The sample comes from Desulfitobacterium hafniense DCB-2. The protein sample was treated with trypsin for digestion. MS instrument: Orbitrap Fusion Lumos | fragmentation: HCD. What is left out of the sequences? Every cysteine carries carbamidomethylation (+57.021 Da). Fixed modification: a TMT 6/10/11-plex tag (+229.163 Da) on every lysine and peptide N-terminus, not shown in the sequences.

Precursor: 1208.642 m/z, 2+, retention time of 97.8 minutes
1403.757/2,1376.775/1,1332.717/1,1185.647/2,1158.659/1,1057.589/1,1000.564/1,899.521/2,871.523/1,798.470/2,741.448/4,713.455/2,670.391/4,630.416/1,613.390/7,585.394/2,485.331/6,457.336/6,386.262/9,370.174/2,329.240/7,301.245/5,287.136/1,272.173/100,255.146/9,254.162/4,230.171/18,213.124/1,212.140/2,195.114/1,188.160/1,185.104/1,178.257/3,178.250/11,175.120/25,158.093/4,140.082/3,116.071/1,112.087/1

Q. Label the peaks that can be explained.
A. R-NH3 immonium at 112.087; y1-NH3+ at 158.093; y1+ at 175.120; cleaved tag at 230.171; y2-H2O+ at 254.162; y2-NH3+ at 255.146; y2+ at 272.173; QGT internal at 287.136; a1+ at 301.245; b1+ at 329.240; y3-NH3+ at 370.174; b2+ at 386.262; a3+ at 457.336; b3+ at 485.331; a4+ at 585.394; b4+ at 613.390; y6+ at 670.391; a5+ at 713.455; b5+ at 741.448; b6+ at 798.470; a7+ at 871.523; b7+ at 899.521; b8+ at 1000.564; b9+ at 1057.589; b10+ at 1185.647; b11+ at 1332.717; b12+ at 1403.757

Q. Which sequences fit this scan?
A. VGVQQGTTGQFAVEDLGIDPR (confidence 99%)

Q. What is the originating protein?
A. Extracellular solute-binding protein family 3 (Dhaf_4752, B8FYZ5), residues 155 to 175.